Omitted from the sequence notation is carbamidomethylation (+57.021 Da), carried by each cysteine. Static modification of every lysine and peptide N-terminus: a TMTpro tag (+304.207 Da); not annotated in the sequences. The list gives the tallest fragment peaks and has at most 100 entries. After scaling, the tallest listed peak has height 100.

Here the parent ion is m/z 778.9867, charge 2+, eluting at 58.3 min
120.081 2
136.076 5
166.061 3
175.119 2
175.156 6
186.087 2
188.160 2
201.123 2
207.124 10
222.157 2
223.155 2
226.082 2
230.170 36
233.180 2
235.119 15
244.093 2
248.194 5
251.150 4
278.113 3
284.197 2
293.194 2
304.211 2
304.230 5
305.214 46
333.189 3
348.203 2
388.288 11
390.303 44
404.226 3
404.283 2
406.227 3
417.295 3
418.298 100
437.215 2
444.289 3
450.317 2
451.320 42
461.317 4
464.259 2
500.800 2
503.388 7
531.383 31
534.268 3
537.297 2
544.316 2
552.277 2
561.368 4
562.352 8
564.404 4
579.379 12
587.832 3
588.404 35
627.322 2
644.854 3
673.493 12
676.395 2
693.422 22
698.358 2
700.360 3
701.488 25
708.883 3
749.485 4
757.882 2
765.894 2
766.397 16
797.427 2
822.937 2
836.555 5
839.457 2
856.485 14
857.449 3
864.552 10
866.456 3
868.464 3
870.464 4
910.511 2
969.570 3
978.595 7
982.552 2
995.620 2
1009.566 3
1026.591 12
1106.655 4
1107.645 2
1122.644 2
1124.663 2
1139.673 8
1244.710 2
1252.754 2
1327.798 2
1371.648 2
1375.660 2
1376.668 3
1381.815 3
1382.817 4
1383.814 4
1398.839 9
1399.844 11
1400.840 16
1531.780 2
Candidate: LIGLYNQK
Match confidence: 99%
Next best: nothing close
Modifications: only the fixed ones; Molecular formula: C60[13C]14H123N13[15N]4O18; Theoretical neutral mass: 1555.9583 Da; Share of listed intensity explained: 62%; Backbone bonds with an ion: 7 of 7; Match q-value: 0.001; From protein: Vesicle amine transport 1-like (Vat1l, M0R3N4); Protein positions: 336-343; Organism: Rattus norvegicus; Stretches of unproven order: none
Peak identities:
ion	m/z
y1	451.320
y2	579.379
y3	693.422
y4	856.485
y5	969.570
y6	1026.591
y7	1139.673
b1	418.298
b2	531.383
b3	588.404
b4	701.488
b5	864.552
b6	978.595
b7	1106.655
y2-H2O	561.368
y2-NH3	562.352
y3-NH3	676.395
y4-NH3	839.457
y6-NH3	1009.566
y7-NH3	1122.644
a1	390.303
a2	503.388
a4	673.493
a5	836.555
internal YN	278.113
internal IGL	284.197
imm Y	136.076
intact tag	305.214

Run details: The biological material was derived from Rattus norvegicus. Recorded for this sample: material: whole brain. The sample was digested using trypsin. The measurements used Orbitrap Fusion as the mass spectrometer and HCD for fragmentation.